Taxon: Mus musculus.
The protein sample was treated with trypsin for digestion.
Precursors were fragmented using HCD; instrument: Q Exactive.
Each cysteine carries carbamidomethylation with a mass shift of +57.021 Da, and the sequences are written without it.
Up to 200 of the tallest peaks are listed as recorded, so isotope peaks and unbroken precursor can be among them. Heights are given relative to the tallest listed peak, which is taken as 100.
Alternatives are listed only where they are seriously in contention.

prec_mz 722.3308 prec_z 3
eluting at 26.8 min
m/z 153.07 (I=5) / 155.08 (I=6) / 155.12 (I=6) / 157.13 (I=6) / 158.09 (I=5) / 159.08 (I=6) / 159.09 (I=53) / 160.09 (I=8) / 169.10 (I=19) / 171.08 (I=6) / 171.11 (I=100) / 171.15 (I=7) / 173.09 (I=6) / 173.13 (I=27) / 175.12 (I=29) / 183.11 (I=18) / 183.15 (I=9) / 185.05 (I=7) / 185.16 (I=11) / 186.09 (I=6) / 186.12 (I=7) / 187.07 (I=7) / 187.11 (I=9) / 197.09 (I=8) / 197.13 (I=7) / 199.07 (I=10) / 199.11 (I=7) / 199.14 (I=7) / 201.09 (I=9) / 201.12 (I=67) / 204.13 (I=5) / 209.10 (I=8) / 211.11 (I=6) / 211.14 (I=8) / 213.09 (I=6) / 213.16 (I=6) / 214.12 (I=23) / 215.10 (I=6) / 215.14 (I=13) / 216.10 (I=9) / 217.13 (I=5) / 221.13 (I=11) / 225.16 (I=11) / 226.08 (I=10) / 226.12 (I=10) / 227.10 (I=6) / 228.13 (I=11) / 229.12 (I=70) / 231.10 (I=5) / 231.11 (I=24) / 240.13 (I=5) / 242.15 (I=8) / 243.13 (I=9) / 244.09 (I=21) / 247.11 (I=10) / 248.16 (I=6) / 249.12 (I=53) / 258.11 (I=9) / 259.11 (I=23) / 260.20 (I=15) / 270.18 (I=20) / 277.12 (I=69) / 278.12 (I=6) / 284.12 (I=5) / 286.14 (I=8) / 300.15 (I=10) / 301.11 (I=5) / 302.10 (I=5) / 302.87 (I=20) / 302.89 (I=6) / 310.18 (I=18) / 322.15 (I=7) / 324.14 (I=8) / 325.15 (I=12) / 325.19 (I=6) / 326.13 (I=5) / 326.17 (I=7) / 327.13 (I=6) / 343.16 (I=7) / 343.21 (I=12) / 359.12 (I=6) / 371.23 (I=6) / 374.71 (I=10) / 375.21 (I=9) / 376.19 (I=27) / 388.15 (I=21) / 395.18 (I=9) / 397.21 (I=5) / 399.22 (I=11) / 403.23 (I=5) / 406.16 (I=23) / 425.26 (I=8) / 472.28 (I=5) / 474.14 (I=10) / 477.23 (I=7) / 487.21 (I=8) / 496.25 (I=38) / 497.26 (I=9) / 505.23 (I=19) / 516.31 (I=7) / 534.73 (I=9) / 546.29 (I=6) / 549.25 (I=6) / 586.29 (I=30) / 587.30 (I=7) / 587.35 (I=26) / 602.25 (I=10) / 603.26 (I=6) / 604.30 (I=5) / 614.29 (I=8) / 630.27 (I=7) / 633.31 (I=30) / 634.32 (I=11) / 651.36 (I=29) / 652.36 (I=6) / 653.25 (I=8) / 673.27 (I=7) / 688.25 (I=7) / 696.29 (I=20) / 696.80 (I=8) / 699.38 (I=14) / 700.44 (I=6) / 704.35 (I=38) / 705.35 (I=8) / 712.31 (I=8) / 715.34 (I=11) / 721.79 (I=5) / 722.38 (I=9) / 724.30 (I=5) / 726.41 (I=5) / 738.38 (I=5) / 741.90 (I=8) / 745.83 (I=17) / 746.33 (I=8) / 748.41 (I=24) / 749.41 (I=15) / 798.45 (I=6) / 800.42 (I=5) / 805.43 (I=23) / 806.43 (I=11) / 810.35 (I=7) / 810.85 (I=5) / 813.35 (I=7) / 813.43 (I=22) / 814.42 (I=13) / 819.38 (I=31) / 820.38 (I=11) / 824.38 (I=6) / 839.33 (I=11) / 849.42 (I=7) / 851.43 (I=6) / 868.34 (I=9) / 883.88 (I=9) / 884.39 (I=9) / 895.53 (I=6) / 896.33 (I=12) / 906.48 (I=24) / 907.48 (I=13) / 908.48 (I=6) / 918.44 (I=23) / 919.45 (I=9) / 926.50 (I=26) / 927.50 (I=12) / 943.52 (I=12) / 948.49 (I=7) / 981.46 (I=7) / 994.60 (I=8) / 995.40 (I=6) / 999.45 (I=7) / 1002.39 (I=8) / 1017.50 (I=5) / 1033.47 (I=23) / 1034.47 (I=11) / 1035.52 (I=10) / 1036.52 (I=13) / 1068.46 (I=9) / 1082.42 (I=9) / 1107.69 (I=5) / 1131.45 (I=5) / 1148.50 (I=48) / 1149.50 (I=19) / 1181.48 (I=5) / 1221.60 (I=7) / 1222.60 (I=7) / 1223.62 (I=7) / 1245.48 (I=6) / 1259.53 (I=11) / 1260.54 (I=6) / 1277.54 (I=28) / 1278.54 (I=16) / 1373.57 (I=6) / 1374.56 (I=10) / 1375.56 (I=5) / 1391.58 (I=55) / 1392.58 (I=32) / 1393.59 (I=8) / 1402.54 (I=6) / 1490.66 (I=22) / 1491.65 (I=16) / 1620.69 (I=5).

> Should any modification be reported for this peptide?
Negative.

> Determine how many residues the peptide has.
18 residues in total.

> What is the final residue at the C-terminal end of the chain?
Lysine (K)

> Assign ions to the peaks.
- y2, 310.18
- y3, 496.25
- y4, 633.31
- y5, 704.35
- y6, 819.38
- y7, 918.44
- y8, 1033.47
- y9, 1148.50
- y10, 1277.54
- y11, 1391.58
- y11++, 696.29
- y12, 1490.66
- y12++, 745.83
- y13++, 810.35
- y14++, 883.88
- b2, 171.11
- b3, 270.18
- b4, 399.22
- b5, 546.29
- y10-H2O, 1259.53
- y10-H2O++, 630.27
- y11-H2O, 1373.57
- y11-NH3, 1374.56
- a4, 371.23
- int. VDA, 286.14
- int. EVN-H2O, 325.15
- int. EVN, 343.16
- int. NED, 359.12
- int. VEF, 376.19
- int. EFE-H2O, 388.15
- int. AHW, 395.18
- int. EFE, 406.16
- int. NEDD, 474.14
- int. VEFE, 505.23
- immonium W, 159.09
- immonium W 13C, 160.09
- y3 13C, 497.26
- y4 13C, 634.32
- y11++ 13C, 696.80
- y5 13C, 705.35
- y12++ 13C, 746.33
- y13++ 13C, 810.85
- y6 13C, 820.38
- y14++ 13C, 884.39
- y7 13C, 919.45
- y8 13C, 1034.47
- y9 13C, 1149.50
- y10-H2O 13C, 1260.54
- y10 13C, 1278.54
- y11-NH3 13C, 1375.56
- y11 13C, 1392.58
- y11 13C2, 1393.59
- y12 13C, 1491.65

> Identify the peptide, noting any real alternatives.
AVVEFEVNEDDVDAHWYK (prob. 99%)

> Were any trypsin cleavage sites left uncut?
No, none.

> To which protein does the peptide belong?
Titin (Ttn, A2ASS6), residues 3170 to 3187.